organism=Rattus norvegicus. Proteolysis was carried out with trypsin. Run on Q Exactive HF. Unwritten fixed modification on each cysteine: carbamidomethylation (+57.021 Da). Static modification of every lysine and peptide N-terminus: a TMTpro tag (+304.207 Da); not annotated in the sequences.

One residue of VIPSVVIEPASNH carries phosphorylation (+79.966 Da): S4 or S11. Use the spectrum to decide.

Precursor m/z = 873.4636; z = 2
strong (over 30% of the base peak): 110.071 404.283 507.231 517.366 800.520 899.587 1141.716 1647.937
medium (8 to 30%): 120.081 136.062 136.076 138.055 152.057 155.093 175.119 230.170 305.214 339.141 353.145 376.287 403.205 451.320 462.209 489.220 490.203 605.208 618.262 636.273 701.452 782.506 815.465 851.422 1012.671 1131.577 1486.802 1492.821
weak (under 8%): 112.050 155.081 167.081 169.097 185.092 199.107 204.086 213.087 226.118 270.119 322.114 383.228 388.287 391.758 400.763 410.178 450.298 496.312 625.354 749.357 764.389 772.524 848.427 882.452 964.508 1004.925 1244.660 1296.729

The modified residue is S11: VIPSVVIEPAS[+79.9663]NH. b5 at 800.520, b6 at 899.587 and b8 at 1141.716: consistent with S11, not with S4.

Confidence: very strong, 99%
Fragment matches: 270.119: y2, 605.208: y5, 404.283: b1, 517.366: b2, 701.452: b4, 800.520: b5, 899.587: b6, 1012.671: b7, 1141.716: b8, 339.141: y3-H3PO4, 410.178: y4-H3PO4, 507.231: y5-H3PO4, 636.273: y6-H3PO4, 749.357: y7-H3PO4, 848.427: y8-H3PO4, 1131.577: y11-H3PO4, 1244.660: y12-H3PO4, 782.506: b5-H2O, 376.287: a1, 772.524: a5, 167.081: internal PS-H2O, 169.097: internal PA, 185.092: internal PS, 383.228: internal PSVV, 496.312: internal PSVVI, 625.354: internal PSVVIE, 110.071: H immonium, 305.214: cleaved tag